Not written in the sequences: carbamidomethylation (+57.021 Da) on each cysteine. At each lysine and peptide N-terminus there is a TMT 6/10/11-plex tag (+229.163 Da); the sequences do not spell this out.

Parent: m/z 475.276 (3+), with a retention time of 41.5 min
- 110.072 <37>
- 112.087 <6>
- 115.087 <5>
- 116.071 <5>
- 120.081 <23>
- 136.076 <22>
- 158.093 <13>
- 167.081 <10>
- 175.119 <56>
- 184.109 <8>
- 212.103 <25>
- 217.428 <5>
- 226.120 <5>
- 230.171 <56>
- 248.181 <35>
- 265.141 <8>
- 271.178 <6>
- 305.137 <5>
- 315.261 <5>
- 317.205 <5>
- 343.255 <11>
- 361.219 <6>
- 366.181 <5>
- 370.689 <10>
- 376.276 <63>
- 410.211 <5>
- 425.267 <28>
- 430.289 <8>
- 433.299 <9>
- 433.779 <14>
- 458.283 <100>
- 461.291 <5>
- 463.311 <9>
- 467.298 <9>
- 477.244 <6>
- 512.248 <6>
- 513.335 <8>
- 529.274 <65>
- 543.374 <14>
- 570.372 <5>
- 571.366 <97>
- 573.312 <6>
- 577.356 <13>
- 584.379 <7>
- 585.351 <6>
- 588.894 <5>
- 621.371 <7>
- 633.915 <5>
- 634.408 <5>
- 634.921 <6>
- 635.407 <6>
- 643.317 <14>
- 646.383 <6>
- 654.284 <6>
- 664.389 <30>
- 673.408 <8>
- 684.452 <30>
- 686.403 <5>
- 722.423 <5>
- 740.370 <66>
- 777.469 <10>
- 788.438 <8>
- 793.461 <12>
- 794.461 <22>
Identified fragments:
- immonium R-NH3, 112.087
- y1-NH3, 158.093
- y1, 175.119
- internal PN-CO, 184.109
- internal PN, 212.103
- internal PQ, 226.120
- whole tag, 230.171
- y4²⁺, 265.141
- a1, 315.261
- b1, 343.255
- y6²⁺, 370.689
- a2, 430.289
- b2, 458.283
- y4-NH3, 512.248
- y4, 529.274
- a3, 543.374
- b3, 571.366
- y5, 643.317
- b4, 684.452
- y6, 740.370
Potential peptides:
* IDIIPNPQER	99%
Matched intensity: 55%
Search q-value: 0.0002
Precursor neutral mass: 1422.806 Da
Residues whose order the peaks leave open: P7-E9

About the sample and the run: Organism of origin: Rattus norvegicus. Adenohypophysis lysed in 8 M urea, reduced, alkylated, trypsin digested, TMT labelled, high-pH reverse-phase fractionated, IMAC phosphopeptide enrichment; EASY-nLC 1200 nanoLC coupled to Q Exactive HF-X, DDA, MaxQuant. Experimental condition: material: adenohypophysis; multiplexed conditions: negative control and GnRH (gonadorelin) treated. The protease used was trypsin. These are HCD spectra.